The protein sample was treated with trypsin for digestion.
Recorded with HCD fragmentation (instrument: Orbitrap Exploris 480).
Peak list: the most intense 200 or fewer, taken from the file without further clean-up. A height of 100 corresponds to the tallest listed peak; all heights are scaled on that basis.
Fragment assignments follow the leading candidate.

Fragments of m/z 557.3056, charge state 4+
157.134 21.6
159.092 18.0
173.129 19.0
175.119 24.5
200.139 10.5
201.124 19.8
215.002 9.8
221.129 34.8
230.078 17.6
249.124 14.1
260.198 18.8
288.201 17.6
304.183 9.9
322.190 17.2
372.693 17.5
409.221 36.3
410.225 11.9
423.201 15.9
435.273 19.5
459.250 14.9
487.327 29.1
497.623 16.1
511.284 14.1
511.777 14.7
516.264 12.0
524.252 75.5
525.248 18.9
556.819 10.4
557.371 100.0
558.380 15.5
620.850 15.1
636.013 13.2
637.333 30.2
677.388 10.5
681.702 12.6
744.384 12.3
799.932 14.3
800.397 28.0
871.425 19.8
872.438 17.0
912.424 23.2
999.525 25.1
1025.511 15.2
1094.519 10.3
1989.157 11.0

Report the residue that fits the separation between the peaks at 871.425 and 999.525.
A difference of 128.100 is observed; it matches lysine (K), residue mass 128.095.

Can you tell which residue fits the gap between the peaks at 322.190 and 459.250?
Gap of 137.060 observed, consistent with residue mass 137.059 for histidine (H).

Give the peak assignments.
175.119 is y_1; 409.221 is y_3; 524.252 is y_4; 637.333 is y_5; 800.397 is y_6; 871.425 is y_7; 999.525 is y_8; 620.850 is y_10^2; 322.190 is b_3; 459.250 is b_4; 516.264 is b_5; 744.384 is b_7; 372.693 is b_7^2; 304.183 is b_3-18; 157.134 is a_2; 200.139 is int KA; 423.201 is int HGID; 410.225 is y_3 isotope

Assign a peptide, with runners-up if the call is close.
ALHHGIDLEKIKAYIDSFR
Estimated probability: 99%
Other candidates: none in contention

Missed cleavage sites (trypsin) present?
The peptide has 2, after K10 and K12.

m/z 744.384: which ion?
The peak at m/z 744.384 is the ion b_7, which here means the first 7 residues (ALHHGID), charge 1+.

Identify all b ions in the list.
b3, b4, b5 and b7.

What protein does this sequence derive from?
Aspartate--tRNA ligase, cytoplasmic (Dars1, Q922B2), residues 442 to 460.